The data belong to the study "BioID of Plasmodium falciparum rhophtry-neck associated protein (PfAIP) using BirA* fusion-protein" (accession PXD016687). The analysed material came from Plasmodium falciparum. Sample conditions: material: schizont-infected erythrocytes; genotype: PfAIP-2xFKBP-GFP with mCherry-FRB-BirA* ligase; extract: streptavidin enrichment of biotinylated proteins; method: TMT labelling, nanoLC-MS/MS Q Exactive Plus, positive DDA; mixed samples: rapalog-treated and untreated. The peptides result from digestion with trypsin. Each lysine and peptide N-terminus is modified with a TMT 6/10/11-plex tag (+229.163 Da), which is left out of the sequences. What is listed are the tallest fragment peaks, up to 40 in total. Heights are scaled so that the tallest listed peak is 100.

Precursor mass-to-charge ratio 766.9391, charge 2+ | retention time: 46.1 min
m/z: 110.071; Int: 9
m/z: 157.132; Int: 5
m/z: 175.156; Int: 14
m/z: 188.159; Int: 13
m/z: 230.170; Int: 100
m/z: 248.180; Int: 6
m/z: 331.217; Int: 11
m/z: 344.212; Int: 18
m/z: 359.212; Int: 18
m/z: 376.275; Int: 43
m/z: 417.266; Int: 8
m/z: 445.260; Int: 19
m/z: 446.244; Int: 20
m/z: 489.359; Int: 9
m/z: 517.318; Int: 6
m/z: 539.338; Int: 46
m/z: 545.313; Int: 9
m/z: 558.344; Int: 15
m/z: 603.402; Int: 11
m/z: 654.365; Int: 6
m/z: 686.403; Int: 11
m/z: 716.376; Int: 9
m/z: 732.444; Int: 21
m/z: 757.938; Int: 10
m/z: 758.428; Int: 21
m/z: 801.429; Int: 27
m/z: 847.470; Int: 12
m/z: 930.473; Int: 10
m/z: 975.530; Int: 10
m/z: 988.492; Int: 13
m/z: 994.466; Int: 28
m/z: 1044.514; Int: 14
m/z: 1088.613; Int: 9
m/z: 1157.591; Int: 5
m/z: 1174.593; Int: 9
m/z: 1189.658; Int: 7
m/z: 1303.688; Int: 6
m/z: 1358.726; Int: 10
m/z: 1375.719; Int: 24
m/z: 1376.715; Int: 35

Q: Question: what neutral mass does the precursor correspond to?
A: The expression (m/z − 1.00728) × 2 evaluates to 1531.864 Da.

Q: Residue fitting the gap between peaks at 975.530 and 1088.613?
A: A difference of 113.083 is observed; it matches leucine or isoleucine (L/I), residue mass 113.084.

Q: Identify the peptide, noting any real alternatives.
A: NTLQDENLK, probability 0.99

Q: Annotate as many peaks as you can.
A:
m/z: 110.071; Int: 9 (?)
m/z: 157.132; Int: 5 (?)
m/z: 175.156; Int: 14 (?)
m/z: 188.159; Int: 13 (?)
m/z: 230.170; Int: 100 (cleaved tag)
m/z: 248.180; Int: 6 (?)
m/z: 331.217; Int: 11 (?)
m/z: 344.212; Int: 18 (b1)
m/z: 359.212; Int: 18 (?)
m/z: 376.275; Int: 43 (y1)
m/z: 417.266; Int: 8 (a2)
m/z: 445.260; Int: 19 (b2)
m/z: 446.244; Int: 20 (?)
m/z: 489.359; Int: 9 (y2)
m/z: 517.318; Int: 6 (?)
m/z: 539.338; Int: 46 (?)
m/z: 545.313; Int: 9 (?)
m/z: 558.344; Int: 15 (b3)
m/z: 603.402; Int: 11 (y3)
m/z: 654.365; Int: 6 (?)
m/z: 686.403; Int: 11 (b4)
m/z: 716.376; Int: 9 (?)
m/z: 732.444; Int: 21 (y4)
m/z: 757.938; Int: 10 (p-H2O++)
m/z: 758.428; Int: 21 (p-NH3++)
m/z: 801.429; Int: 27 (b5)
m/z: 847.470; Int: 12 (y5)
m/z: 930.473; Int: 10 (b6)
m/z: 975.530; Int: 10 (y6)
m/z: 988.492; Int: 13 (?)
m/z: 994.466; Int: 28 (?)
m/z: 1044.514; Int: 14 (b7)
m/z: 1088.613; Int: 9 (y7)
m/z: 1157.591; Int: 5 (b8)
m/z: 1174.593; Int: 9 (?)
m/z: 1189.658; Int: 7 (y8)
m/z: 1303.688; Int: 6 (?)
m/z: 1358.726; Int: 10 (?)
m/z: 1375.719; Int: 24 (?)
m/z: 1376.715; Int: 35 (?)

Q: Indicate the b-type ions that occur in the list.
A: b1, b2, b3, b4, b5, b6, b7 and b8.

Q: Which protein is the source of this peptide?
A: Heat shock 70 kDa protein PPF203 (P12078), residues 151 to 159.

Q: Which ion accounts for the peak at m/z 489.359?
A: The ion at m/z 489.359 is y2, corresponding to the last 2 residues (LK), charge 1+.

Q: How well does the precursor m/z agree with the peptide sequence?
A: A theoretical m/z of 766.9379 puts the error at +1.6 ppm.